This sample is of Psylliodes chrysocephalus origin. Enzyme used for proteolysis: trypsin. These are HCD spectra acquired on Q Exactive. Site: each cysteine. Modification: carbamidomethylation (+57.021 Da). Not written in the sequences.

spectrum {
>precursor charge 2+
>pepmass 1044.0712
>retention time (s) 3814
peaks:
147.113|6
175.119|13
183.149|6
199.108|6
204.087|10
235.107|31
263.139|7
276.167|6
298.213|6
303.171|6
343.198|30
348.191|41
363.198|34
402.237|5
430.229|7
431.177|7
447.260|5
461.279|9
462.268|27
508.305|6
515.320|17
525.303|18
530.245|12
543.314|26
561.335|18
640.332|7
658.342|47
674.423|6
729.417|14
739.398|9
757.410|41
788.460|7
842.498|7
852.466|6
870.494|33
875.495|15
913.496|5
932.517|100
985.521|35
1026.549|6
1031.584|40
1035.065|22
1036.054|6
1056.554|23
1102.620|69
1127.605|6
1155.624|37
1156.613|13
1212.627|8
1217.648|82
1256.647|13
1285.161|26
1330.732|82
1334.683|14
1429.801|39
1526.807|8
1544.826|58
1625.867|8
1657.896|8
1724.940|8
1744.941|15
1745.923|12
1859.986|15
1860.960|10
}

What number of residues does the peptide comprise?
20 residues long.

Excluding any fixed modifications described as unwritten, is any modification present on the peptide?
No.

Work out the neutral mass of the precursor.
Computed: 2086.128 Da. Method: (m/z − 1.00728) × 2.

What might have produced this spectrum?
KVDSIDVLDAVGSNIVVSTR
ID confidence: 99%

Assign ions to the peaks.
175.119 [y1], 276.167 [y2], 343.198 [b3], 363.198 [y3], 402.237 [a4], 430.229 [b4], 431.177 [internal DSID], 462.268 [y4], 515.320 [a5], 525.303 [b5-H2O], 543.314 [b5], 561.335 [y5], 640.332 [b6-H2O], 658.342 [b6], 674.423 [y6], 729.417 [a7], 739.398 [b7-H2O], 757.410 [b7], 788.460 [y7], 842.498 [a8], 870.494 [b8], 875.495 [y8], 932.517 [y9], 985.521 [b9], 1031.584 [y10], 1035.065 [prec-H2O++], 1056.554 [b10], 1102.620 [y11], 1155.624 [b11], 1217.648 [y12], 1330.732 [y13], 1429.801 [y14], 1526.807 [b15], 1544.826 [y15], 1625.867 [b16], 1724.940 [b17], 1744.941 [y17], 1859.986 [y18]

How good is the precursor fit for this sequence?
With a calculated m/z of 1044.0708, the error comes to +0.4 ppm.

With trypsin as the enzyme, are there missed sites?
The missed-cleavage count is 1, with no cut after K1.

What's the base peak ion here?
m/z 932.517 is assigned as y9, that is, the last 9 residues (GSNIVVSTR), charge 1+.

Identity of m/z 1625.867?
m/z 1625.867 is assigned as b16, that is, the first 16 residues (KVDSIDVLDAVGSNIV), charge 1+.